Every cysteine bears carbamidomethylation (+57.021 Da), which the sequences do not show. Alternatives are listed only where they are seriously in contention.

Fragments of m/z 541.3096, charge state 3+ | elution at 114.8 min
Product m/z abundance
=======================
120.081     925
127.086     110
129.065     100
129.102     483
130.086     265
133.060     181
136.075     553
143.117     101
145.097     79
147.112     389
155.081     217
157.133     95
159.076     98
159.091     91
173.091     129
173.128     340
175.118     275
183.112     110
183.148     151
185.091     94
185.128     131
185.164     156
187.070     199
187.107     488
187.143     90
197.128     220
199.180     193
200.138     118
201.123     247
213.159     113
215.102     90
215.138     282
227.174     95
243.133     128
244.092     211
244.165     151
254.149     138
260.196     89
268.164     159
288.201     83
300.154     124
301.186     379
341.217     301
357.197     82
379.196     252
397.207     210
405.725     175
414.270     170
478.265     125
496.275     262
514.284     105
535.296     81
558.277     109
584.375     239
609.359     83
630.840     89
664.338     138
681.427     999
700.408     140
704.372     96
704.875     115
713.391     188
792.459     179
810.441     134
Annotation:
y1-H2O+	129.102
y1-NH3+	130.086
y1+	147.112
a2+	215.138
b2+	243.133
y2+	244.165
internal PGL	268.164
internal LAD	300.154
y3+	301.186
y7++	341.217
b4-H2O+	397.207
y4+	414.270
b5-H2O+	496.275
b5+	514.284
y6+	584.375
b6-H2O+	609.359
y7+	681.427
y8-NH3+	792.459
Peptide call: ELATVLADQPGLLGPK
Match probability: 0.99
Modified residues: none; Monoisotopic mass: 1620.9087 Da; Mass error: -1.0 ppm; Intensity explained: 38%; Bond coverage: 8 of 15; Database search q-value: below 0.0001; Species: Sparus aurata

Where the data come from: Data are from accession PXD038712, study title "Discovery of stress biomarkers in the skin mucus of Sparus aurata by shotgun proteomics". organism=Sparus aurata. Conditions of this sample: material: skin mucus; treatment: hypoxia. Cleaved with trypsin. Instrument: Q Exactive.